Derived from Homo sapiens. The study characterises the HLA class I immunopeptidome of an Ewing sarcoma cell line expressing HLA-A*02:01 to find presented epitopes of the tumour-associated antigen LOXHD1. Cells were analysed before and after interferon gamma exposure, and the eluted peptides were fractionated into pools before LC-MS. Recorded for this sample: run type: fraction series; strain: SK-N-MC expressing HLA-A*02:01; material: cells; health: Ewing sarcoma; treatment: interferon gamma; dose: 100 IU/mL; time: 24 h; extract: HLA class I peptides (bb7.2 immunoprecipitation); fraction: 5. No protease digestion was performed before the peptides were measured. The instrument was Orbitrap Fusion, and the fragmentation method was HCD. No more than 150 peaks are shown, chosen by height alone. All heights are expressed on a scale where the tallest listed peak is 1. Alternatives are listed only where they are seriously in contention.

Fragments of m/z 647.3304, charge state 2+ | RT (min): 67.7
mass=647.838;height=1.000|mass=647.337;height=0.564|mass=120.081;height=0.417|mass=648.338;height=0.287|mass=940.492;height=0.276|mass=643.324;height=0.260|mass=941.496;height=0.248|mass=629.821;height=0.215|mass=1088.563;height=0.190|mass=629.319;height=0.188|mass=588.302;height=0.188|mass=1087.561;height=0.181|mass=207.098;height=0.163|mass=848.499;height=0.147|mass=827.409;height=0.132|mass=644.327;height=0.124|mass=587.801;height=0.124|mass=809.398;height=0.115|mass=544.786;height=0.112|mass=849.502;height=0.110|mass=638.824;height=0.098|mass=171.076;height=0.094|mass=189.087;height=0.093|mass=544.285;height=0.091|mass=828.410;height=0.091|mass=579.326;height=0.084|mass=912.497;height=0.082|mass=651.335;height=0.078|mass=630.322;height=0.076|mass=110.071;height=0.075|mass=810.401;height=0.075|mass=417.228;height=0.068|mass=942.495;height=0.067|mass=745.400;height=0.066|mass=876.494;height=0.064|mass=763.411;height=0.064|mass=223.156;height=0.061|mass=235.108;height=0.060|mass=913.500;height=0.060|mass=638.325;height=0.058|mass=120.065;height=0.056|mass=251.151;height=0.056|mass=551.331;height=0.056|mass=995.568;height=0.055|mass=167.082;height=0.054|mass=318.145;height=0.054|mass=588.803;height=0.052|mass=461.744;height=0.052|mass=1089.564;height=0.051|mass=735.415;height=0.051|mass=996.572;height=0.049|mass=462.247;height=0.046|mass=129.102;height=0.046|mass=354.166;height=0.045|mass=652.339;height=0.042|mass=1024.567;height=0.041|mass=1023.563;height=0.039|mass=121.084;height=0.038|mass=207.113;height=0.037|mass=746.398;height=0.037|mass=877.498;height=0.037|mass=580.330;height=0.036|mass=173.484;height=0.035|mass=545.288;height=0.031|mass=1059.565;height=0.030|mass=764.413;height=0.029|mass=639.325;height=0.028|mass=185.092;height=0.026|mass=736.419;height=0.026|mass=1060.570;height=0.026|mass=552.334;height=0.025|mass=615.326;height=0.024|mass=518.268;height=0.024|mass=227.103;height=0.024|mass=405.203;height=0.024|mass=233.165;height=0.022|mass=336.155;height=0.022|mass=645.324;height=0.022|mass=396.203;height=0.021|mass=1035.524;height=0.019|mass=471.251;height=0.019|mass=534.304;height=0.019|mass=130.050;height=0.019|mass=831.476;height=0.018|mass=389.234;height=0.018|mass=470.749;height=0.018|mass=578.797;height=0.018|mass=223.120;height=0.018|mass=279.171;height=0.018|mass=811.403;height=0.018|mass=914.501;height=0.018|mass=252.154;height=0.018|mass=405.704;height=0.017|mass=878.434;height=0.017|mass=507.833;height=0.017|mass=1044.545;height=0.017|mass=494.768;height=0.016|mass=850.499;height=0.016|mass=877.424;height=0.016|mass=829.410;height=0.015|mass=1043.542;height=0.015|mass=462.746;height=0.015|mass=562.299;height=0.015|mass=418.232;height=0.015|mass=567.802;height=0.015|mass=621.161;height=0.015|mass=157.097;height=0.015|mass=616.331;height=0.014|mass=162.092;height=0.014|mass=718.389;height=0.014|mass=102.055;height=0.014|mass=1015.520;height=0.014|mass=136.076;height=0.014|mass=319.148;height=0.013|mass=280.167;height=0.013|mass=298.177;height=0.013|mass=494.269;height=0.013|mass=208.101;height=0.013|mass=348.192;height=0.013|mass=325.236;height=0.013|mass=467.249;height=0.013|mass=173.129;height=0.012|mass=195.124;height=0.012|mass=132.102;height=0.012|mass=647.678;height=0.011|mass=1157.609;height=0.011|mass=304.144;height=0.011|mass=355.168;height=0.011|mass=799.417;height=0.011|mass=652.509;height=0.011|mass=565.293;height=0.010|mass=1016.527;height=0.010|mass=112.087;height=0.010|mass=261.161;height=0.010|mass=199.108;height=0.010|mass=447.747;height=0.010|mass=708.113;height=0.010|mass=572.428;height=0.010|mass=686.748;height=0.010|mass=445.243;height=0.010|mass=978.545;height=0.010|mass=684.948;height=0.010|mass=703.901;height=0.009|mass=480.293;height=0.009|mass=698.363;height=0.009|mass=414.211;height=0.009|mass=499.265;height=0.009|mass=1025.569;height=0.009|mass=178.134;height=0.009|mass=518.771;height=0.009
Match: RM[Oxidation]LPEPSLFST
Certainty: firm
Chemical formula: C57H92N14O18S; Theoretical neutral mass: 1292.6435 Da; Share of listed intensity explained: 51%; Bond coverage: 7 of 10; Protein match: Teashirt homolog 3 (TSHZ3, Q63HK5); Organism: Homo sapiens; Neutral mass: 1292.646 Da; Stretches of unproven order: R1-M2, P4-E5, P6-S7
Fragment ions:
- y_1, 120.065
- y_2, 207.098
- y_3, 354.166
- y_4, 467.249
- y_6, 651.335
- y_8, 877.424
- b_2, 304.144
- b_3, 417.228
- b_5, 643.324
- b_7, 827.409
- b_7++, 414.211
- b_8, 940.492
- b_8++, 470.749
- b_9, 1087.561
- b_9++, 544.285
- b_10++, 587.801
- y_1-H2O, 102.055
- y_2-H2O, 189.087
- y_3-H2O, 336.155
- b_5-CH4SO, 579.326
- b_7-CH4SO, 763.411
- b_7-H2O, 809.398
- b_7-H2O++, 405.203
- b_8-CH4SO, 876.494
- b_8-H2O++, 461.744
- b_9-CH4SO, 1023.563
- b_10-H2O++, 578.797
- a_3, 389.234
- a_5, 615.326
- a_7, 799.417
- a_8, 912.497
- a_9, 1059.565
- precursor-H2O++, 638.325
- PS-CO internal, 157.097
- PS-H2O internal, 167.082
- PS internal, 185.092
- PE-CO internal, 199.108
- FS-CO internal, 207.113
- PE internal, 227.103
- LF-CO internal, 233.165
- FS internal, 235.108
- LF internal, 261.161
- PSL-H2O internal, 280.167
- PSL internal, 298.177
- SLF internal, 348.192
- PSLF internal, 445.243
- immonium R-NH3, 112.087
- immonium F, 120.081
- immonium F isotope, 121.084
- y_2 isotope, 208.101
- y_3 isotope, 355.168
- b_7-H2O++ isotope, 405.704
- b_3 isotope, 418.232
- b_8-H2O++ isotope, 462.247
- b_8-H2O++ 2nd isotope, 462.746
- b_8++ isotope, 471.251
- b_9++ isotope, 544.786
- b_9++ 2nd isotope, 545.288
- b_5-CH4SO isotope, 580.330
- a_5 isotope, 616.331
- b_5 isotope, 644.327
- y_6 isotope, 652.339
- b_7-CH4SO isotope, 764.413
- b_7-H2O isotope, 810.401
- b_7-H2O 2nd isotope, 811.403
- b_7 isotope, 828.410
- b_7 2nd isotope, 829.410
- b_8-CH4SO isotope, 877.498
- y_8 isotope, 878.434
- a_8 isotope, 913.500
- a_8 2nd isotope, 914.501
- b_8 isotope, 941.496
- b_8 2nd isotope, 942.495
- b_9-CH4SO isotope, 1024.567
- b_9-CH4SO 2nd isotope, 1025.569
- a_9 isotope, 1060.570
- b_9 isotope, 1088.563
- b_9 2nd isotope, 1089.564